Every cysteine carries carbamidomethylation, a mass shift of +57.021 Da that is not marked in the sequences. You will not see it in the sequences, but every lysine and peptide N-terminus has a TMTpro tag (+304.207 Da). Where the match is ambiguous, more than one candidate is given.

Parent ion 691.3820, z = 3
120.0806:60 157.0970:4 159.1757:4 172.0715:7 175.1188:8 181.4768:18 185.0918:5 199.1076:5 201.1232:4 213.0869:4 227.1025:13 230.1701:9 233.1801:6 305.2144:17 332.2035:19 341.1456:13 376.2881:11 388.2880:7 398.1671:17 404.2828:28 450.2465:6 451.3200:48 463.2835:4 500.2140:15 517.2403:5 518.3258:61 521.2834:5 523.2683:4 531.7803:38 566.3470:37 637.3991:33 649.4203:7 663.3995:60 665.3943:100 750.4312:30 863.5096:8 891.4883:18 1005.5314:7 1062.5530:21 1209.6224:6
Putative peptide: VNFPENGFLSPDK
Assignment confidence: confident, 99%
PTMs: only the fixed ones | Molecular formula: C83[13C]14H148N18[15N]4O27 | Theoretical neutral mass: 2071.1235 Da | Precursor error: +0.3 ppm | Matched intensity: 82% | Bonds covered: 11 of 12 | Measured neutral mass: 2071.124 Da
Peak assignments: 451.3200 y1 +K; 566.3470 y2 +D; 663.3995 y3 +P; 332.2035 y3²⁺; 750.4312 y4 +S; 863.5096 y5 +L; 404.2828 b1 +V; 518.3258 b2 +N; 665.3943 b3 +F; 891.4883 b5 +PE; 1005.5314 b6 +N; 1062.5530 b7 +G; 1209.6224 b8 +F; 376.2881 a1; 637.3991 a3; 157.0970 int SP-CO; 172.0715 int NG; 185.0918 int SP; 199.1076 int PE-CO; 201.1232 int LS; 213.0869 int PD; 227.1025 int PE; 341.1456 int PEN; 398.1671 int PENG; 120.0806 immonium F; 305.2144 whole tag

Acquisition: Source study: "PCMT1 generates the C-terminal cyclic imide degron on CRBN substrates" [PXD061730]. Species listed for the study: Homo sapiens and Mus musculus. Experimental condition: run type: fraction series; material: hippocampus; tmt channels: wild type and Crbn knockout mice (4 each); fraction: 14. Digested with trypsin. Acquisition details: instrument Orbitrap Eclipse, fragmentation HCD.